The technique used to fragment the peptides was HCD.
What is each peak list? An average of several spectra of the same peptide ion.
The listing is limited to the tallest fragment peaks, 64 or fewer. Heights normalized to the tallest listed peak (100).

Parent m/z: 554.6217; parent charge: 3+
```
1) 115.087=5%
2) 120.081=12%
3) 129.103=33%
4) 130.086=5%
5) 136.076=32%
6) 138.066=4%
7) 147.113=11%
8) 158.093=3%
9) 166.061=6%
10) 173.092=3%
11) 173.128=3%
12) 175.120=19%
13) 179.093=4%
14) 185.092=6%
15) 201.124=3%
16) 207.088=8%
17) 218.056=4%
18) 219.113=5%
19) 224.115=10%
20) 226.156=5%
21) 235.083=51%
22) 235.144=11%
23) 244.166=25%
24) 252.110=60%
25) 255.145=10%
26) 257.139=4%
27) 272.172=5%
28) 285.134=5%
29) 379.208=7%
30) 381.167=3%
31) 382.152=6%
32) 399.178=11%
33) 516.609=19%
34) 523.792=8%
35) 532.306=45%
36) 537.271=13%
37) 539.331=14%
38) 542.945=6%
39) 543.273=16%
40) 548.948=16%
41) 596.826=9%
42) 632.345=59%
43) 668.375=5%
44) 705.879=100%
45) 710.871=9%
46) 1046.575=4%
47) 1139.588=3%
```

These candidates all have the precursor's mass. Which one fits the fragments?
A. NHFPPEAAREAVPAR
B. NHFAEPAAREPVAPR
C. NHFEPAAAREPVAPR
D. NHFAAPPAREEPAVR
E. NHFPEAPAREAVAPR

NHFAEPAAREPVAPR, candidate B. Looking at matched b and y ions, we get 5 for A, 10 for B, 8 for C, 6 for D and 6 for E.

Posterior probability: 0.99
Assigned peaks:
m/z 120.081: Imm-F
m/z 158.093: y_1-17
m/z 175.120: y_1
m/z 219.113: int(FA)
m/z 224.115: a_2
m/z 235.083: b_2-17
m/z 252.110: b_2
m/z 255.145: y_2-17
m/z 257.139: int(HF-28)
m/z 272.172: y_2
m/z 285.134: int(HF)
m/z 381.167: b_3-18
m/z 382.152: b_3-17
m/z 399.178: b_3
m/z 516.609: y_14(3+)
m/z 523.792: y_10-17(2+)
m/z 532.306: y_10(2+)
m/z 539.331: y_5
m/z 548.948: precursor-17(3+)
m/z 596.826: y_11(2+)
m/z 632.345: y_12(2+)
m/z 668.375: y_6
m/z 705.879: y_13(2+)
m/z 1046.575: y_10-17